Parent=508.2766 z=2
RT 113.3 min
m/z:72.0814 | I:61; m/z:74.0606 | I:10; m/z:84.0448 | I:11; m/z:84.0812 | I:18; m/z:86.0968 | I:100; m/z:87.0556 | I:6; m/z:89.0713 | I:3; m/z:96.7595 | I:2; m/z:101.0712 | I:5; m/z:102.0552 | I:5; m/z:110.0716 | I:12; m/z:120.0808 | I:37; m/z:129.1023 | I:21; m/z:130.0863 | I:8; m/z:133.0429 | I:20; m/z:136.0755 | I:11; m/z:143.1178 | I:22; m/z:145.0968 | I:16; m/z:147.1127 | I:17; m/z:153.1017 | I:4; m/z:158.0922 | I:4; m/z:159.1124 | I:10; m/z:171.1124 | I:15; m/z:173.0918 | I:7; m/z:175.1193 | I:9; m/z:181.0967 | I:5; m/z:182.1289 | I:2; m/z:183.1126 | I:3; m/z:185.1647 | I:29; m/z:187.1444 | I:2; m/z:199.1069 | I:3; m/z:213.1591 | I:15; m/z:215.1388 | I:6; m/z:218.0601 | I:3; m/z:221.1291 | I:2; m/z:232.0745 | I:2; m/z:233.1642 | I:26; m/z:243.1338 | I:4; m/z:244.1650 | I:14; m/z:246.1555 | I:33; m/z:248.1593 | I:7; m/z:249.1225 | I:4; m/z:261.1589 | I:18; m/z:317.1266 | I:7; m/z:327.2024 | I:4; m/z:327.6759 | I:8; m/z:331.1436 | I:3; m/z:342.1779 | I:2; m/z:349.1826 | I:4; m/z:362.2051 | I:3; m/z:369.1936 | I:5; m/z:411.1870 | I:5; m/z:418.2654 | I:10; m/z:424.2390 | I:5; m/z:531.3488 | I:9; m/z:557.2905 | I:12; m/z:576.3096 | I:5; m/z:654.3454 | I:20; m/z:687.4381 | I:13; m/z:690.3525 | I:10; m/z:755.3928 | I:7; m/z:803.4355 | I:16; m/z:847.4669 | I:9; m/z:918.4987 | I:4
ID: LFTPPSEPK (firm)
PTMs: none
Elemental formula: C48H74N10O14
Explained intensity: 45%
Bonds covered: 5 of 8
Precursor neutral mass: 1014.539 Da
Explained peaks: 86.0968 imm. L/I | 120.0808 imm. F | 233.1642 a(2) | 129.1023 y(1)-H2O | 654.3454 y(6) | 84.0812 imm. K-NH3 | 261.1589 b(2) | 147.1127 y(1) | 244.1650 y(2) | 557.2905 y(5) | 84.0448 imm. E-H2O | 74.0606 imm. T | 327.6759 y(6)++ | 130.0863 y(1)-NH3 | 755.3928 y(7) | 369.1936 y(7)-H2O++ | 102.0552 imm. E | 411.1870 PPSE internal | 362.2051 b(3)

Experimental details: The sample comes from Trichoplax sp. H2. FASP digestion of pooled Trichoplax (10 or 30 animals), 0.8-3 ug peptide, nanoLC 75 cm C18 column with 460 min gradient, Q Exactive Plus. Sample details: material: whole animals. Proteins were subjected to digestion with trypsin. The spectra were recorded with HCD fragmentation.